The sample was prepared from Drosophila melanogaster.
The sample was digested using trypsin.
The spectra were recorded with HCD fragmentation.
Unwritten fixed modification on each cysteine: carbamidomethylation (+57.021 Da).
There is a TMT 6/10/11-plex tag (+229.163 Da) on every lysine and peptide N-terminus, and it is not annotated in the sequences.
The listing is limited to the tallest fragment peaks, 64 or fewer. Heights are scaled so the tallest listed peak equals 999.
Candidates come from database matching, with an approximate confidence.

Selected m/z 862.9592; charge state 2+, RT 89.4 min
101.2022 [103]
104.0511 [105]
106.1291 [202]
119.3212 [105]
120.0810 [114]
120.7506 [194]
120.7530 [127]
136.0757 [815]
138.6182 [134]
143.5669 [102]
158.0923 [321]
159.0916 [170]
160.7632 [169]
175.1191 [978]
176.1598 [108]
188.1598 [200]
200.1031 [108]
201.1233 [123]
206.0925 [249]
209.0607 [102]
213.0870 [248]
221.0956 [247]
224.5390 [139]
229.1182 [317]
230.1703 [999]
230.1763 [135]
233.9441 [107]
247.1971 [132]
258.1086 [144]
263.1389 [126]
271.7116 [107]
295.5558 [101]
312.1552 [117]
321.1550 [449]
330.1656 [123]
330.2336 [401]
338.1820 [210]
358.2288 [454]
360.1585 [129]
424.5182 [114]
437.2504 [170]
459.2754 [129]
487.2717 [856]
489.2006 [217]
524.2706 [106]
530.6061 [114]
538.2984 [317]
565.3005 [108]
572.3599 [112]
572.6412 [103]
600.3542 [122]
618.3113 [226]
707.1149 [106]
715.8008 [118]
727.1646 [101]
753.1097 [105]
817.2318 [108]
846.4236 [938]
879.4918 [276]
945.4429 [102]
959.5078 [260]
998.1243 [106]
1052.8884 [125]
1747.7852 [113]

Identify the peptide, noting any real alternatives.
QEMIDIVETVYR - 99%

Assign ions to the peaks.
{"imm. M": 104.05, "imm. Y": 136.08, "y1-NH3": 158.09, "y1": 175.12, "internal TV": 201.12, "internal ID": 229.12, "whole tag": 230.17, "internal VY": 263.14, "internal VET-H2O": 312.16, "y2-NH3": 321.16, "internal VET": 330.17, "a1": 330.23, "y2": 338.18, "b1": 358.23, "internal MID": 360.16, "y3": 437.25, "a2": 459.28, "b2": 487.27, "internal EMID": 489.20, "y4": 538.30, "b3": 618.31, "b5": 846.42, "y7": 879.49, "b6": 959.51}

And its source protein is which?
Thioredoxin-like protein (Dim1, Q8SZ87), residues 110 to 121.